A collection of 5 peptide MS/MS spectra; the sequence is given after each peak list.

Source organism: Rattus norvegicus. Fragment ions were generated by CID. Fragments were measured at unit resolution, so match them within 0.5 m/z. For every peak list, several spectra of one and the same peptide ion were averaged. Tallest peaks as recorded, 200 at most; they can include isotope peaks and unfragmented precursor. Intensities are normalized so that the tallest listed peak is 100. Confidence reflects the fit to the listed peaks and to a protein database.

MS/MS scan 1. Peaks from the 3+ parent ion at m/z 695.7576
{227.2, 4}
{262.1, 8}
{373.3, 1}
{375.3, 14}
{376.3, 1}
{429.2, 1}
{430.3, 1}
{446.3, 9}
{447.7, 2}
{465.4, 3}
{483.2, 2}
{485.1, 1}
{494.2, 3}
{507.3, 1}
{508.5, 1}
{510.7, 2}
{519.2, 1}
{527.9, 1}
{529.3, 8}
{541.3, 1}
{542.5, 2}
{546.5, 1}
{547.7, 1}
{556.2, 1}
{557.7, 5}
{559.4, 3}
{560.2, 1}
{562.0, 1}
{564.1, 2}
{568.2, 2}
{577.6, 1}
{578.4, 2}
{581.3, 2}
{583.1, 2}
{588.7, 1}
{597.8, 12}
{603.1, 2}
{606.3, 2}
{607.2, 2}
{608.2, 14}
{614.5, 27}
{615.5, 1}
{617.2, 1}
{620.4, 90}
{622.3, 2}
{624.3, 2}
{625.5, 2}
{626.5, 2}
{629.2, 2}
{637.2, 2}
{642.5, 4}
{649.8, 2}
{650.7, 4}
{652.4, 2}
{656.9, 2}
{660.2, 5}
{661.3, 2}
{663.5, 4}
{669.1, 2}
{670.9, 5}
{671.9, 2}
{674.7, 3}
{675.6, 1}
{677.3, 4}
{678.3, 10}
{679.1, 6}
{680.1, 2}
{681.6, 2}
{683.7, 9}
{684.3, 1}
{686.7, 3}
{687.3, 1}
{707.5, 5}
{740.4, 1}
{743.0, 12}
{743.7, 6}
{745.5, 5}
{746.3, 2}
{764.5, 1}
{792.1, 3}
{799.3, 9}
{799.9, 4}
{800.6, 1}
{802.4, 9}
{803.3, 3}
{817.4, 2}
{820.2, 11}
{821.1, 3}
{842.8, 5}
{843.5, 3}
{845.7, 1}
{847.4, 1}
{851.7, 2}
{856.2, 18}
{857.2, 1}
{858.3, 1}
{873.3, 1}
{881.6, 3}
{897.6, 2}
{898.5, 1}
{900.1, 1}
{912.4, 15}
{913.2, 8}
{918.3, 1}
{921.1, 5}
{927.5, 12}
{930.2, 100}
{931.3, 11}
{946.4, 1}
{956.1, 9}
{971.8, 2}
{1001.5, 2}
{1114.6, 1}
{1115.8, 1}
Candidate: LLPPPAALVVLAGAGWIALSR
Confidence: very strong
Modified residues: none
Calculated mass: 2084.2510 Da
Residues whose order the peaks leave open: P4-V10, G13-A14
Marked peaks:
- 227.2: b2
- 262.1: y2
- 375.3: y3
- 376.3: y3 isotope
- 446.3: y4
- 557.7: y11++
- 559.4: y5
- 578.4: b12++
- 597.8: b13-H2O++
- 670.9: b15++
- 802.4: y7
- 803.3: y7 isotope
- 856.2: b18++
- 881.6: y18++
- 912.4: y9-H2O or b19++
- 930.2: y19++
- 956.1: b20++
- 1001.5: y10

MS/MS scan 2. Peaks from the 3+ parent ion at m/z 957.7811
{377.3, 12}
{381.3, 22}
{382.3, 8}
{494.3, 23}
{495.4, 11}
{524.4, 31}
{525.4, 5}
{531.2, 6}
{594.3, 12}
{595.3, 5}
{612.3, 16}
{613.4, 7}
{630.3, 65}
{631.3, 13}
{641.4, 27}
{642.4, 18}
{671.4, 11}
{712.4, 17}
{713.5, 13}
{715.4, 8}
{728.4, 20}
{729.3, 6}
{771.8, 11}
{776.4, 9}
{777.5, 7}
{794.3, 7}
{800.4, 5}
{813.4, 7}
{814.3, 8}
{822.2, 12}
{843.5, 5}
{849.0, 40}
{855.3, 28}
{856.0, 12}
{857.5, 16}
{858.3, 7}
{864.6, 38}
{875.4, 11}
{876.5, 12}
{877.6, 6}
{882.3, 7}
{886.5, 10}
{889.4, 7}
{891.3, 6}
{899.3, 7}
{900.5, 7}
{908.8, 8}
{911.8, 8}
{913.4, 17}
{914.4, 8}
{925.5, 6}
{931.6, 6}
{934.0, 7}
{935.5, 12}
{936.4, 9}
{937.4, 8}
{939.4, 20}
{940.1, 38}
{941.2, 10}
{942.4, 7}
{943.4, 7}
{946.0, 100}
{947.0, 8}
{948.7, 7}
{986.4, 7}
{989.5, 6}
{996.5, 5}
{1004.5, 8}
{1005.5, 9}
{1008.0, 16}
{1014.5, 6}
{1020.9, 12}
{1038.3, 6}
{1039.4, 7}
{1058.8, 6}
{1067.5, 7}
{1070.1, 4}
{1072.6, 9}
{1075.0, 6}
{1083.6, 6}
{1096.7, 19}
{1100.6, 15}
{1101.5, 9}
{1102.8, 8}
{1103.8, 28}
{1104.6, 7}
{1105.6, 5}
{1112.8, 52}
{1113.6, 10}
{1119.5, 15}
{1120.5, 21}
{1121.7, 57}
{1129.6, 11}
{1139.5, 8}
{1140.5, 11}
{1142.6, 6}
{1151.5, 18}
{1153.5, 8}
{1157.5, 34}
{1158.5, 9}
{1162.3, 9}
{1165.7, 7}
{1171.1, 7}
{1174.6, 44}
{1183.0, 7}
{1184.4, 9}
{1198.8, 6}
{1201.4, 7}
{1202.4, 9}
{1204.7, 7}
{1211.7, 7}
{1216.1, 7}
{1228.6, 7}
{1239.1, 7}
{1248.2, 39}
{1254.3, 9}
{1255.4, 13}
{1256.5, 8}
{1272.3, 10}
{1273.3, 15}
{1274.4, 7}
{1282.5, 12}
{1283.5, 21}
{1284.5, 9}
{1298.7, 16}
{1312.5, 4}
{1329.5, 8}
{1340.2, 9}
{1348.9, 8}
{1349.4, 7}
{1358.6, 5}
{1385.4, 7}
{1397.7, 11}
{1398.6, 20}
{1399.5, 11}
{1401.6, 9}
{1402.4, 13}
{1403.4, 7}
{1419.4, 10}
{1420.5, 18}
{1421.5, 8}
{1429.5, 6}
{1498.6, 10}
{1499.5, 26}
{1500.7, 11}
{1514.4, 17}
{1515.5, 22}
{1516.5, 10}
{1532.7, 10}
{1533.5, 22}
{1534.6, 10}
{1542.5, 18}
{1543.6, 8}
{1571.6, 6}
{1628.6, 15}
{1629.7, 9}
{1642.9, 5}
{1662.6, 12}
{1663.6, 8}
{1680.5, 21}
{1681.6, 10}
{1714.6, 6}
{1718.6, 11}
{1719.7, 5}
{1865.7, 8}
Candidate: MGPSSAVPGDSMQLAITAGNEEGFFTTR
Confidence: strong
Modified residues: none
Calculated mass: 2870.3215 Da
Residues whose order the peaks leave open: M1-A6, P8-D10, S11-L14, T17-A18, N20-E21, T27-R28
Marked peaks:
- 377.3: y3
- 524.4: y4
- 525.4: y4 isotope
- 531.2: b6
- 612.3: b7-H2O
- 613.4: b7-H2O isotope
- 630.3: b7
- 631.3: b7 isotope
- 671.4: y5
- 715.4: b15++
- 728.4: y6
- 729.3: y6 isotope
- 771.8: b16++
- 849.0: b18-H2O++
- 857.5: y7
- 886.5: b19++
- 899.3: b10
- 1008.0: b21++
- 1072.6: b22++
- 1100.6: y9
- 1101.5: y9 isotope
- 1112.8: y21-H2O++
- 1121.7: y21++
- 1139.5: y10-H2O
- 1140.5: y10-NH3
- 1157.5: y10
- 1158.5: y10 isotope
- 1171.1: y22++
- 1174.6: b24++
- 1248.2: b25++
- 1298.7: b26++
- 1329.5: y12
- 1358.6: b14

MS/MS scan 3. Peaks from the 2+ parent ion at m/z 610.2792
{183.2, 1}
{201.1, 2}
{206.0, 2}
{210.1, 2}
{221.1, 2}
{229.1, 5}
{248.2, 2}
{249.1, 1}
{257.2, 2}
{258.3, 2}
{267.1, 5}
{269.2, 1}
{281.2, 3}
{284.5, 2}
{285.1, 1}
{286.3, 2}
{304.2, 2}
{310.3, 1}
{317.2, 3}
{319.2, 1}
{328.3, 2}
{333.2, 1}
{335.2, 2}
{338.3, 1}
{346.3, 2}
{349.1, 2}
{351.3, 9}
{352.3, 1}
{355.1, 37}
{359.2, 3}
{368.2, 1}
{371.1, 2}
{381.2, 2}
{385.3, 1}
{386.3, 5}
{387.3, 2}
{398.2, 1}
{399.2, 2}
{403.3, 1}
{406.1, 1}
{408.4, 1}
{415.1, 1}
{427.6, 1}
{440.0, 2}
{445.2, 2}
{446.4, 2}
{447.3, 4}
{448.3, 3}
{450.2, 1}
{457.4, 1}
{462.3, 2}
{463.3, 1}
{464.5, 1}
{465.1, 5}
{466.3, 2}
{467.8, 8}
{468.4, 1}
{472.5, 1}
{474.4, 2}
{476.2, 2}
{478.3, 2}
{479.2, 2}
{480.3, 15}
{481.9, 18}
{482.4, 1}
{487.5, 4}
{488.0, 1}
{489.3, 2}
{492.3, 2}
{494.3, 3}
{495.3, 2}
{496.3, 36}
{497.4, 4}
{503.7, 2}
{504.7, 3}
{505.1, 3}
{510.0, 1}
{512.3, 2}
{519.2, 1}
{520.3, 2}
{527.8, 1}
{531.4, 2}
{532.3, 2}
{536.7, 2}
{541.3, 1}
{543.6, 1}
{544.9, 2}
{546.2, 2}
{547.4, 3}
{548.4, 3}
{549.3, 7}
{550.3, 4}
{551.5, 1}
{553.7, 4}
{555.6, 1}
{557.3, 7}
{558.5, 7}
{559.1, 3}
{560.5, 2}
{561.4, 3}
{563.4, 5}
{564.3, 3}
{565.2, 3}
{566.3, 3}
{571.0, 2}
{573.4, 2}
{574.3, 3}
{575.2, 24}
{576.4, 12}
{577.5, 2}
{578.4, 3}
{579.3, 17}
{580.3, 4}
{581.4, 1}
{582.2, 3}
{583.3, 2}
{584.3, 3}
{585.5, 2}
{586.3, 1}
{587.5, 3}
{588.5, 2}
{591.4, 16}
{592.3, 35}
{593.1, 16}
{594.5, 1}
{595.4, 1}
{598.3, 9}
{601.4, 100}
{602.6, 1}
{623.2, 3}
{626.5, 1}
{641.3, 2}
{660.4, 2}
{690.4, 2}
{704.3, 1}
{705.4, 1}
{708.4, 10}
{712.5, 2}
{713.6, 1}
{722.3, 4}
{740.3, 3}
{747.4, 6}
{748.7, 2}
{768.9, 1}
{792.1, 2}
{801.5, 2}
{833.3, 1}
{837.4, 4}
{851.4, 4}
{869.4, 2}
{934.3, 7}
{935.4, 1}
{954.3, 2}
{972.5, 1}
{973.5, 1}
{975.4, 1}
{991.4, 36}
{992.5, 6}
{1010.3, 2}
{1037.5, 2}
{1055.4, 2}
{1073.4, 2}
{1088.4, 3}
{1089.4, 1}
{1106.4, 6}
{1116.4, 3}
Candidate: LDGPEEVECTK
Confidence: very strong
Modified residues: none
Calculated mass: 1218.5438 Da
Residues whose order the peaks leave open: G3-P4, T10-K11
Marked peaks:
- 229.1: b2
- 248.2: y2
- 351.3: y3
- 352.3: y3 isotope
- 355.1: y6++ or a4
- 480.3: y4
- 494.3: b5-H2O
- 496.3: y9++
- 512.3: b5
- 579.3: y5
- 580.3: y5 isotope
- 601.4: p-H2O++
- 623.2: b6-H2O
- 641.3: b6
- 690.4: y6-H2O
- 708.4: y6
- 722.3: b7-H2O
- 740.3: b7
- 837.4: y7
- 851.4: b8-H2O
- 869.4: b8
- 991.4: y9
- 992.5: y9 isotope
- 1055.4: b10-H2O
- 1106.4: y10

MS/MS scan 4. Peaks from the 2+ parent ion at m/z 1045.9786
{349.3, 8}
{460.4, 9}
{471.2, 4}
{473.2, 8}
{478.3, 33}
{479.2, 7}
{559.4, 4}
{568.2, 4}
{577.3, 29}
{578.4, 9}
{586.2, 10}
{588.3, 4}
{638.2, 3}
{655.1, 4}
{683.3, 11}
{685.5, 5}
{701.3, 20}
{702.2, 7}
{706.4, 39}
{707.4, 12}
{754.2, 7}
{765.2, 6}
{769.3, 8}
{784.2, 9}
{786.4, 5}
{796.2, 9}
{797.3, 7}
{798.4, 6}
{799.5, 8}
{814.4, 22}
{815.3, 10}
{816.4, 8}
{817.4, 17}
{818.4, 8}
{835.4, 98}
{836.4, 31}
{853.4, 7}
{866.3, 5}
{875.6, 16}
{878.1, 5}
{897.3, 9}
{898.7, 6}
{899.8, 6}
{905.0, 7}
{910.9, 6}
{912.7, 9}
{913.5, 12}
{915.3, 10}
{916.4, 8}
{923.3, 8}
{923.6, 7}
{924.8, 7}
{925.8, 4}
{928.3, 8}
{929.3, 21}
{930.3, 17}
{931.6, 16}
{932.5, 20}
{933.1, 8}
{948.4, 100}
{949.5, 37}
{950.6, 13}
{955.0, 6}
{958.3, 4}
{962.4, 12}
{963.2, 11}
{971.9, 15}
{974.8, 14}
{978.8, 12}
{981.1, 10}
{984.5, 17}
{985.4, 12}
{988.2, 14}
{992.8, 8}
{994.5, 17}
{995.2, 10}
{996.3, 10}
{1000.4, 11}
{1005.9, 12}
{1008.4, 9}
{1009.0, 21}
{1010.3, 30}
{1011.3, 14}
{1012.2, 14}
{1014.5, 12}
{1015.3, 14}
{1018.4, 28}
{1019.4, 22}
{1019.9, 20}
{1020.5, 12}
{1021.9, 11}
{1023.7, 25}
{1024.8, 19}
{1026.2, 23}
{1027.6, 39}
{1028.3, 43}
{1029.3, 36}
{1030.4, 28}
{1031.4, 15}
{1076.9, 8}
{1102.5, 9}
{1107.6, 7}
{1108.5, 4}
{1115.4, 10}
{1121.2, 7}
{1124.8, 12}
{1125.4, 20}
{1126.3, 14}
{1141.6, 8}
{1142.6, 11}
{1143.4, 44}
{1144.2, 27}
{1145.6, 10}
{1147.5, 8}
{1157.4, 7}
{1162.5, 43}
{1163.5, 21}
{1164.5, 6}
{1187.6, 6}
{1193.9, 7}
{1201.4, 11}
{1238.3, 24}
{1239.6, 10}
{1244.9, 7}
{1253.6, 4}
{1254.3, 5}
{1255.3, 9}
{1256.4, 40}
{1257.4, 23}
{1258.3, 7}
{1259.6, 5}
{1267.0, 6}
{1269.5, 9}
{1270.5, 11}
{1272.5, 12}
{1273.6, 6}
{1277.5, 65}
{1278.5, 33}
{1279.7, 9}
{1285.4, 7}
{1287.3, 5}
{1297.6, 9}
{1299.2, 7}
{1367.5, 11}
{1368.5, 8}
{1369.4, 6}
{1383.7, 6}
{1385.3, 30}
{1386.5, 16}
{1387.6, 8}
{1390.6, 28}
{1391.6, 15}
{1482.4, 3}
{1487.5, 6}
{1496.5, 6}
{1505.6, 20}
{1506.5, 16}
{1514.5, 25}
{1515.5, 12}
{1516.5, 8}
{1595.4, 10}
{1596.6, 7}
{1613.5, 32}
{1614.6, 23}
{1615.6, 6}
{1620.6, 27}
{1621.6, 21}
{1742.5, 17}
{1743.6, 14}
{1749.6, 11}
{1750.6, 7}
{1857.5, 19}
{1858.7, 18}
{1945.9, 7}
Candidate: IDIEDDLDDVIEEVEDSK
Confidence: very strong
Modified residues: none
Calculated mass: 2089.9427 Da
Residues whose order the peaks leave open: I1-I3, D9-V10, D16-K18
Marked peaks:
- 349.3: y3
- 471.2: b4
- 478.3: y4
- 479.2: y4 isotope
- 568.2: b5-H2O
- 577.3: y5
- 578.4: y5 isotope
- 586.2: b5
- 683.3: b6-H2O
- 701.3: b6
- 702.2: b6 isotope
- 706.4: y6
- 707.4: y6 isotope
- 786.4: a7
- 796.2: b7-H2O
- 814.4: b7
- 815.3: b7 isotope
- 835.4: y7
- 836.4: y7 isotope
- 875.6: y15++
- 929.3: b8
- 948.4: y8
- 949.5: y8 isotope
- 1125.4: b10-H2O
- 1126.3: b10-H2O isotope
- 1143.4: b10
- 1162.5: y10
- 1163.5: y10 isotope
- 1256.4: b11
- 1257.4: b11 isotope
- 1259.6: y11-H2O
- 1277.5: y11
- 1278.5: y11 isotope
- 1367.5: b12-H2O
- 1368.5: b12-H2O isotope
- 1390.6: y12
- 1391.6: y12 isotope
- 1487.5: y13-H2O
- 1496.5: b13-H2O
- 1505.6: y13
- 1506.5: y13 isotope
- 1514.5: b13
- 1515.5: b13 isotope
- 1613.5: b14
- 1614.6: b14 isotope
- 1620.6: y14
- 1621.6: y14 isotope
- 1749.6: y15
- 1750.6: y15 isotope

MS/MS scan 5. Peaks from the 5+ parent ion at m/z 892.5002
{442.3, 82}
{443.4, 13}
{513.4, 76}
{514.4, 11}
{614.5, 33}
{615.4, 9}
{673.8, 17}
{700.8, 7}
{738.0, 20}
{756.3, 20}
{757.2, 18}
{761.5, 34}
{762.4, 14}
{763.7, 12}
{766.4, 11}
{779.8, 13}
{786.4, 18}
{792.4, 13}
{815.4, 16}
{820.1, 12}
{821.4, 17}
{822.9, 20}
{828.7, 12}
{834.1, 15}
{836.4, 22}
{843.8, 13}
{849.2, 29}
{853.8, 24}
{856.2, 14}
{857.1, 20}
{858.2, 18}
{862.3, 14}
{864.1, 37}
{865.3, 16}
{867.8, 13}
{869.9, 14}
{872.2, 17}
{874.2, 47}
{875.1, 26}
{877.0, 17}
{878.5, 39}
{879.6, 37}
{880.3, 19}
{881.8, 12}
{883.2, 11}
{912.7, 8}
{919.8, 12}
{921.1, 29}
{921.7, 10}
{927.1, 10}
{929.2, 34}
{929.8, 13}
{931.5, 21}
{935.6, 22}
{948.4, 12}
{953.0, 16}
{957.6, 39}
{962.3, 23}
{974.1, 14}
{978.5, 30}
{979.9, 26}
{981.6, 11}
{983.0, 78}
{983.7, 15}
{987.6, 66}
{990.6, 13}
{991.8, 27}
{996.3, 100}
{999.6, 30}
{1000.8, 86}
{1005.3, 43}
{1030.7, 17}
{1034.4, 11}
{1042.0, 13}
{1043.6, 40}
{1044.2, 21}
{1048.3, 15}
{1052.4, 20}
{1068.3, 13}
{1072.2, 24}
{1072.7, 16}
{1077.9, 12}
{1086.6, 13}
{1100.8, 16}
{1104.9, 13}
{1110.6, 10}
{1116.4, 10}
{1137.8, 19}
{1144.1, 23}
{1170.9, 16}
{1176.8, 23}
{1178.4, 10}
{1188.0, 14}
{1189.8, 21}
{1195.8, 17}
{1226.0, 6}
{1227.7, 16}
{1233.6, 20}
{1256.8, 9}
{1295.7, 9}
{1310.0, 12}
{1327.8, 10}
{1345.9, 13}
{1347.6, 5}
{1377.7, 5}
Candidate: LDGHKVLTALQAVQGLLVTQGGSSSQTPLLQSTVVGLFTAPGLR
Confidence: very strong
Modified residues: none
Calculated mass: 4457.4646 Da
Residues whose order the peaks leave open: L1-A9, L10-Q11, A12-Q14, G15-V18, T19-G21, S25-Q26, P28-L30, Q31-V34, G36-L37, P41-R44
Marked peaks:
- 442.3: y4
- 443.4: y4 isotope
- 513.4: y5
- 514.4: y5 isotope
- 614.5: y6
- 615.4: y6 isotope
- 738.0: b14++
- 761.5: y7
- 762.4: y7 isotope
- 864.1: b26+++
- 929.2: b18++
- 931.5: y9
- 935.6: b9
- 1005.3: b30+++
- 1030.7: y10
- 1072.2: b21++
- 1100.8: b22++
- 1176.8: b11
- 1188.0: b24++
- 1345.9: b27++